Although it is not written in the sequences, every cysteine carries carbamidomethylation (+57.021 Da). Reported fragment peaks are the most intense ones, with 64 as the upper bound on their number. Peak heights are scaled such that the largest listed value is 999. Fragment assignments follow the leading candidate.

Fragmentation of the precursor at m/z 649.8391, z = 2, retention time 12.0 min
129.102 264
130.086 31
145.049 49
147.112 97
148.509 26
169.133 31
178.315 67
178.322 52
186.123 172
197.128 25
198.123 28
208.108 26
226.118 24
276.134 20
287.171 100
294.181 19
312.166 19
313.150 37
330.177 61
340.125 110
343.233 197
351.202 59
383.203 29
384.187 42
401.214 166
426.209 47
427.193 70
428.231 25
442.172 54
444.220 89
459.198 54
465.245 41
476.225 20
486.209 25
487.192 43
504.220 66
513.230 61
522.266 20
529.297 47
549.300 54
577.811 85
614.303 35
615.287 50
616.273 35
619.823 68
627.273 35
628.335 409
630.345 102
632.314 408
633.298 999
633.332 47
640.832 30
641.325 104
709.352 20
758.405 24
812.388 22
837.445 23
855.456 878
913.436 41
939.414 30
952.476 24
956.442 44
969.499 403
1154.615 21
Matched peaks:
y1 +K: 147.112
y3 +PV: 343.233
y5 +GE: 529.297
y6 +T: 630.345
y7 +Q: 758.405
y8 +P: 855.456
y8++: 428.231
y9 +N: 969.499
y10++ +K: 549.300
y11 +G: 1154.615
y11++: 577.811
b3 +[Carbamyl]-TGK: 330.177
b4 +N: 444.220
b9: 956.442
y1-H2O: 129.102
y1-NH3: 130.086
y8-H2O: 837.445
y9-NH3: 952.476
b3-H2O: 312.166
b3-NH3: 313.150
b4-H2O: 426.209
b4-NH3: 427.193
b9-NH3: 939.414
precursor-H2O++: 640.832
precursor-NH3++: 641.325
int(PQTG): 384.187
int(PQTGE): 513.230
ID: [Carbamyl]-TGKNPQTGEPVK
Confidence: high
Mods: carbamylation on the N-terminus
Calculated mass: 1297.6626 Da
Backbone bonds with an ion: 9 of 11
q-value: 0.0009

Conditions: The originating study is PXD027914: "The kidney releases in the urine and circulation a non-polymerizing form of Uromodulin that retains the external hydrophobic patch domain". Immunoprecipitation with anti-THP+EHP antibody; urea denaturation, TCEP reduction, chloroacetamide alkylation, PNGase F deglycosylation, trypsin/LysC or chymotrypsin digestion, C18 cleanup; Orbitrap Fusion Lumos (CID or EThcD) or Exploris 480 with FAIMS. Experimental condition: organism: Homo sapiens; method: Orbitrap Fusion Lumos, trypsin digest, EThcD. Peptides were generated by digestion with trypsin. Fragmentation was carried out by HCD.